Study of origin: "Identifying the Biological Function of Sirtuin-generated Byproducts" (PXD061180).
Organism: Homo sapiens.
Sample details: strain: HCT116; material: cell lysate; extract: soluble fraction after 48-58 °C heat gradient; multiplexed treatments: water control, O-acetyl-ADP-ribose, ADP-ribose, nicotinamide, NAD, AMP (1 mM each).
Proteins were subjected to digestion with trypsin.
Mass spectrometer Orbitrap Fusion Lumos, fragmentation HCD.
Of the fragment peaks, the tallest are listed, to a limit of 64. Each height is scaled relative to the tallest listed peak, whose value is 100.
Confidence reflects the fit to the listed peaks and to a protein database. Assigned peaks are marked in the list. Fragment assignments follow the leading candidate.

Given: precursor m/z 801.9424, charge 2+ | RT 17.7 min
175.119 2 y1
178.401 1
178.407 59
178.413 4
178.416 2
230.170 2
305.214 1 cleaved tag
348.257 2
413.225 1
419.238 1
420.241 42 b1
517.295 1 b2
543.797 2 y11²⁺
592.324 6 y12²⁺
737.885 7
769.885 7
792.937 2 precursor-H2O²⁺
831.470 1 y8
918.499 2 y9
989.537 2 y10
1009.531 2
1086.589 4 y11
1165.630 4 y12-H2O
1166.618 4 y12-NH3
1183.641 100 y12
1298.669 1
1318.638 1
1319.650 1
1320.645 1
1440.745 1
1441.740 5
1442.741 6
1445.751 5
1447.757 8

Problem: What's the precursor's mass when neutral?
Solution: 1601.870 Da, the result of (m/z minus 1.00728) times 2.

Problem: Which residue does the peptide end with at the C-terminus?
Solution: Arginine, i.e. R.

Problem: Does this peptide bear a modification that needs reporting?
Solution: Yes, it carries a TMTpro tag on the N-terminus.

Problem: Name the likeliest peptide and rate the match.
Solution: [+304.2071]-DPPASASQVTGIR 99%

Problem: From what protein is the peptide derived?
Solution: Isoform 2 of DNA (cytosine-5)-methyltransferase 1 (DNMT1, P26358-2), residues 152 to 164.

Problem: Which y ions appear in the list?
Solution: y1, y8, y9, y10, y11 and y12.